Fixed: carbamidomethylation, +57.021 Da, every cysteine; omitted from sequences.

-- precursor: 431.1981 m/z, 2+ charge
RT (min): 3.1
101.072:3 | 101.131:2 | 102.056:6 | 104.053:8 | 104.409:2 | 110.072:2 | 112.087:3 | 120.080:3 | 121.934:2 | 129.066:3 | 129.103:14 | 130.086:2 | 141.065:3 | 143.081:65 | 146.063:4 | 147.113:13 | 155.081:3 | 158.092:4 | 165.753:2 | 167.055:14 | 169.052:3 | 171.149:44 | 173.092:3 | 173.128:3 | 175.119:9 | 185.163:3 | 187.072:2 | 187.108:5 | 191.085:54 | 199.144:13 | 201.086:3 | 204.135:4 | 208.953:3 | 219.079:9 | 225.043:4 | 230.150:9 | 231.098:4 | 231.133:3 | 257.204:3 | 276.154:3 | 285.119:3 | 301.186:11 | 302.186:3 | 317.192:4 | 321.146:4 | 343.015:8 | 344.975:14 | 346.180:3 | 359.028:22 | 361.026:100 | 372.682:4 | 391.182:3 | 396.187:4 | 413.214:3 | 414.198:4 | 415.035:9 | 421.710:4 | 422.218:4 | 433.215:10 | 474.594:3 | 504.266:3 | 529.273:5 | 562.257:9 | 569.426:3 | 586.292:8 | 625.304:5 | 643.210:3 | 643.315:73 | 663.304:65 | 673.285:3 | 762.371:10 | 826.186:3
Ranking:
1. SMGGGGGGPGK, probability 0.90
Modified residues: none | Calculated monoisotopic mass: 860.3811 Da | Share of listed intensity explained: 27% | Neutral mass: 860.382 Da | Order taken from the database: S1-M2
Interpreted peaks: immonium M (104.053); y1-H2O (129.103); y1-NH3 (130.086); y1 (147.113); y2-NH3 (187.108); a2 (191.085); y2 (204.135); b2 (219.079); y3 (301.186); y7 (529.273); y8 (586.292); y9 (643.315)

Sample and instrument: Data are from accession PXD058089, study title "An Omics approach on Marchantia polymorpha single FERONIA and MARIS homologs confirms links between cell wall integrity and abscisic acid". The sample was obtained from Marchantia polymorpha. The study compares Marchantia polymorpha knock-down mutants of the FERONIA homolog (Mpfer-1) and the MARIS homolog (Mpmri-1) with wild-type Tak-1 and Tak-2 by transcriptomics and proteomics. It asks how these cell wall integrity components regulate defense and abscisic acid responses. Sample details: run type: fraction series; material: thallus with rhizoids; pooled conditions: Tak-1, Tak-2, Mpfer-1, Mpmri-1; extract: strong cation exchange fractionation; fraction: SCX fraction 5. Protein cleavage by trypsin. Note that the data were acquired on Q Exactive Plus with HCD fragmentation.